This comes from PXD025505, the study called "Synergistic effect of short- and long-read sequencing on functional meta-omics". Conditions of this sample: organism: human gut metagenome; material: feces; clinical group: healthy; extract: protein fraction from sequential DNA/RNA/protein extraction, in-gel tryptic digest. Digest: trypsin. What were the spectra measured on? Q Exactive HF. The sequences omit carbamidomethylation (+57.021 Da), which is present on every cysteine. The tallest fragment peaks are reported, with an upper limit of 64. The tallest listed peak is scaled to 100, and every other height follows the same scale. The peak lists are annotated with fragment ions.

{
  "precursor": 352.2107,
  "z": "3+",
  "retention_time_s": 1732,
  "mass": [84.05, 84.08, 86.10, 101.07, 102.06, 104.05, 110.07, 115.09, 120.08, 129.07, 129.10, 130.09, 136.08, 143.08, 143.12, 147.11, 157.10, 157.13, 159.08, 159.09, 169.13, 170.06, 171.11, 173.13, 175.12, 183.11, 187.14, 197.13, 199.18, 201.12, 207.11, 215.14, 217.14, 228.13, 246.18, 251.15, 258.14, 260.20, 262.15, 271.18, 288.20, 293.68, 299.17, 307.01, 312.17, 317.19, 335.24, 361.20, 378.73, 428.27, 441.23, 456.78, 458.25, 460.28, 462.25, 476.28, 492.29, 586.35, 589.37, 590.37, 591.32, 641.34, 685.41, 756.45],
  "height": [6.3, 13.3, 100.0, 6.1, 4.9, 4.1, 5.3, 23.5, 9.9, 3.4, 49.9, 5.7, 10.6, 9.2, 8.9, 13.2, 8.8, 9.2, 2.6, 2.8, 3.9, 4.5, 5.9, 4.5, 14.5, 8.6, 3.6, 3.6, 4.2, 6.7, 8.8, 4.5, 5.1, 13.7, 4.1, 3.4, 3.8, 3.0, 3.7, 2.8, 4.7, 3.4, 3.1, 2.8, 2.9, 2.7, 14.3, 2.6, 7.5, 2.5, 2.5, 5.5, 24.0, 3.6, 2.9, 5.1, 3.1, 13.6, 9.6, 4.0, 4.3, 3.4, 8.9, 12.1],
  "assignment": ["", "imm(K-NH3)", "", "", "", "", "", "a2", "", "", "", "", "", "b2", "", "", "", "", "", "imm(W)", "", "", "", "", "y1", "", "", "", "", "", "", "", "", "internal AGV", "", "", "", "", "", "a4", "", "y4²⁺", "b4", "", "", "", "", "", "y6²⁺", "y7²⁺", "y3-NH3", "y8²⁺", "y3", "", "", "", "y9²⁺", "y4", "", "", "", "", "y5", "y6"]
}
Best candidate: AAGVAVKPWR 99%
Modified residues: none
Molecular formula: C49H79N15O11
Monoisotopic mass: 1053.6083 Da
Intensity explained: 30%
Bonds covered: 8 of 9
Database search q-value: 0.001